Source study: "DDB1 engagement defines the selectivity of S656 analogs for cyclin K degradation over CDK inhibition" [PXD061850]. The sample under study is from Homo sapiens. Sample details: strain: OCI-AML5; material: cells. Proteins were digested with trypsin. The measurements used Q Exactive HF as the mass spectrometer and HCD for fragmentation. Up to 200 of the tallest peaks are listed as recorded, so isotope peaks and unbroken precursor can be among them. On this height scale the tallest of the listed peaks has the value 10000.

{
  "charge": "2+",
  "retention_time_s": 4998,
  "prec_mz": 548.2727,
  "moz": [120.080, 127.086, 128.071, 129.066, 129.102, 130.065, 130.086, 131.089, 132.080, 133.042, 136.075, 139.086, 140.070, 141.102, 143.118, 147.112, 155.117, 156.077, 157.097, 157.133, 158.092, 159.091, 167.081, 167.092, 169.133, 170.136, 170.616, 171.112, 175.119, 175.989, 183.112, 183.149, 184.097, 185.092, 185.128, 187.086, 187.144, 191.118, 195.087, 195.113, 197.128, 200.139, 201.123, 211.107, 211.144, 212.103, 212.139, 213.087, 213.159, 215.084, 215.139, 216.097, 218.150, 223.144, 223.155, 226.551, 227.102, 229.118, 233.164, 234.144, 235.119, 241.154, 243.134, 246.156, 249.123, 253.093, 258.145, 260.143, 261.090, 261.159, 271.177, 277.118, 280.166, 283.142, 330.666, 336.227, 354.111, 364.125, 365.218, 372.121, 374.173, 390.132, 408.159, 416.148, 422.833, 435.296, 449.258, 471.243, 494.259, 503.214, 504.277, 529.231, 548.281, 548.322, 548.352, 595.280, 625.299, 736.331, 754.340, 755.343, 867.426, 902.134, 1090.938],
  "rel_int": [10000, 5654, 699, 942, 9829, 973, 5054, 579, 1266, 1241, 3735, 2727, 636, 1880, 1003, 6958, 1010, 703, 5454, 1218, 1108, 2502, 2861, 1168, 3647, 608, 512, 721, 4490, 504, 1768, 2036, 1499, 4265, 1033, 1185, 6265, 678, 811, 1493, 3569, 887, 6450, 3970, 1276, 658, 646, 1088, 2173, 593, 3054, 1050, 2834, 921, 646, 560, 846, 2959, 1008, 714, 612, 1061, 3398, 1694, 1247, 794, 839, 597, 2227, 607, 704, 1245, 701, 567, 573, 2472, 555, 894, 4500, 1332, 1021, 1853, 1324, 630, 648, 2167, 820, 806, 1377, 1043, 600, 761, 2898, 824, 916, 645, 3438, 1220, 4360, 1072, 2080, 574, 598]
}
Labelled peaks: y1 (147.112), y2 (218.150), y3 (365.218), y4 (494.259), y5 (625.299), y6 (754.340), y7 (867.426), b1 (128.071), b2 (229.118), b4 (471.243), y1-H2O (129.102), y1-NH3 (130.086), y2-H2O (200.139), y6-H2O (736.331), b2-H2O (211.107), a2 (201.123), internal-EME-H2O (372.121), internal-LEM (374.173), internal-EME (390.132), internal-MEF (408.159), internal-LEME (503.214), F immonium (120.080), y1-NH3 M+1 (131.089), y6 M+1 (755.343)
Ranking: {"[Delta:H(2)C(2)]-TTLEMEFAK": 0.90}
Modified residues: an acetaldehyde adduct on the N-terminus
Matched intensity: 39%
Species: Homo sapiens